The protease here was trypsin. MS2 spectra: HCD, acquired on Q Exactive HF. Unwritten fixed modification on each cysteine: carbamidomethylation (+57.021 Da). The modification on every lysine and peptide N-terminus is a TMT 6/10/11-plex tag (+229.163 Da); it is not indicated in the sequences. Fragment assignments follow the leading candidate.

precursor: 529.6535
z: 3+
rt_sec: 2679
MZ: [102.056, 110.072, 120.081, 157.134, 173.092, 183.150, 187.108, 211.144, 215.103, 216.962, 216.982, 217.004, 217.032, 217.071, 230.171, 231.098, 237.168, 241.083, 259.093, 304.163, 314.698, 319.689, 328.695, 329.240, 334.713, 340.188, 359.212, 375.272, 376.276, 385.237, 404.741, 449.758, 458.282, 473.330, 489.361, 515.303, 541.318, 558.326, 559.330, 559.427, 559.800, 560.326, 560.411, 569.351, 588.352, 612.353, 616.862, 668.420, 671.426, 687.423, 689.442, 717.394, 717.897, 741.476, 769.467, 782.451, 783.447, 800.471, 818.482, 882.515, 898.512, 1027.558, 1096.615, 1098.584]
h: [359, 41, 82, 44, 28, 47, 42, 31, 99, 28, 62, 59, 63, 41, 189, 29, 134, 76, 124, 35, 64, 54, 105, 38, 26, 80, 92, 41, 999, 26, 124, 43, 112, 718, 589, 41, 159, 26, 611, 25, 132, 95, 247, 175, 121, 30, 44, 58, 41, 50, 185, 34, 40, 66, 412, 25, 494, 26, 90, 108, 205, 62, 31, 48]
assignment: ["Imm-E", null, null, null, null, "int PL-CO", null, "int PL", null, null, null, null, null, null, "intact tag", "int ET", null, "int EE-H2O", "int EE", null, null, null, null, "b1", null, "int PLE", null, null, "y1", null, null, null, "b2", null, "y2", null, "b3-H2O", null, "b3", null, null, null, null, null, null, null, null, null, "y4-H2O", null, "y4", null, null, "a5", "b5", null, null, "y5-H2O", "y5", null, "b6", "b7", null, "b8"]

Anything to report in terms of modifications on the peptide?
None.

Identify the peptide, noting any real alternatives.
{"VETPLEEAIK": 0.99}

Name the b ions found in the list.
b1, b2, b3, b5, b6, b7 and b8.